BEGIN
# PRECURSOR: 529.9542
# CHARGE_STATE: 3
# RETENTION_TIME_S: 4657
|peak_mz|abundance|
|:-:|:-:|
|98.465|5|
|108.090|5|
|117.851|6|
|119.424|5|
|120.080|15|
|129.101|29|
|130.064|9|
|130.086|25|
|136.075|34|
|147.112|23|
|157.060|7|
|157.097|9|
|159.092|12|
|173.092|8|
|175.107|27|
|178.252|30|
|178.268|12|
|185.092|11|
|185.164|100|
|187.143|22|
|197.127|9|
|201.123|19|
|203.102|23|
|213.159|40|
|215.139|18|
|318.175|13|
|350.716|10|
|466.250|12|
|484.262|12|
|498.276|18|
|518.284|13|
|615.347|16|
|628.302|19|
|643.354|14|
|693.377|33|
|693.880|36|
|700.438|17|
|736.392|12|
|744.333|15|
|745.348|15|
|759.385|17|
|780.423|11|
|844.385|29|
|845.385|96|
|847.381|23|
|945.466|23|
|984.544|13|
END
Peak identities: 147.112 [y1] | 700.438 [y6] | 350.716 [y6^2] | 984.544 [y8] | 693.377 [y12^2] | 203.102 [b2] | 129.101 [y1-18] | 130.086 [y1-17] | 484.262 [y8-17^2] | 185.092 [b2-18] | 175.107 [a2] | 120.080 [imm. F] | 693.880 [y12^2 iso1]
ID: TTTATQHFAQLLQK
Estimated confidence: fairly confident, 90%
Modified residues: none
Formula: C70H114N20O22
Precursor error: -0.6 ppm
Intensity explained: 28%
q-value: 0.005
Measured neutral mass: 1586.841 Da
Residues the ladder does not order: T3-Q6, H7-F8, A9-Q13

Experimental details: Protease: trypsin. Fragmentation used: HCD.